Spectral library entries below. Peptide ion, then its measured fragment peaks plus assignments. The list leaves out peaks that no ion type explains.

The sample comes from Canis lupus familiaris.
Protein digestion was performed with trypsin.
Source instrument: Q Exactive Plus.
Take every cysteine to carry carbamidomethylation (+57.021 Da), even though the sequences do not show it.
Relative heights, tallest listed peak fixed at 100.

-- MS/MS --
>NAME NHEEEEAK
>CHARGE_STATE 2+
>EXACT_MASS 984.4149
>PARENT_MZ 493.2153
1) 84.0813;81 "imm K-NH3"
2) 87.0556;7 "a1"
3) 101.1078;8 "imm K"
4) 102.0553;31 "imm E"
5) 110.0715;62 "imm H"
6) 147.1127;100 "y1"
7) 201.0858;3 "internal-EA"
8) 218.1498;89 "y2"
9) 224.1143;17 "a2"
10) 231.0965;3 "internal-EE-CO"
11) 239.1132;4 "internal-HE-CO"
12) 241.0811;16 "internal-EE-H2O"
13) 252.1090;91 "b2"
14) 259.0926;13 "internal-EE"
15) 267.1088;8 "internal-HE"
16) 329.1825;13 "y3-H2O"
17) 347.1912;8 "y3"
18) 370.1248;10 "internal-EEE-H2O"
19) 381.1519;22 "b3"
20) 388.1331;6 "internal-EEE"
21) 396.1539;5 "internal-HEE"
22) 436.1928;46 "y7 2+"
23) 458.2273;5 "y4-H2O"
24) 484.7007;17 "parent-NH3 2+"
25) 510.1931;13 "b4"
26) 517.1780;4 "internal-EEEE"
27) 525.1905;5 "internal-HEEE"
28) 605.2769;12 "y5"
29) 639.2365;18 "b5"
30) 716.3109;8 "y6-H2O"
31) 734.3270;31 "y6"
32) 740.2819;3 "a6"
33) 751.2534;8 "b6-NH3"
34) 768.2739;13 "b6"
35) 839.3115;3 "b7"
Estimated confidence: near certain, 99%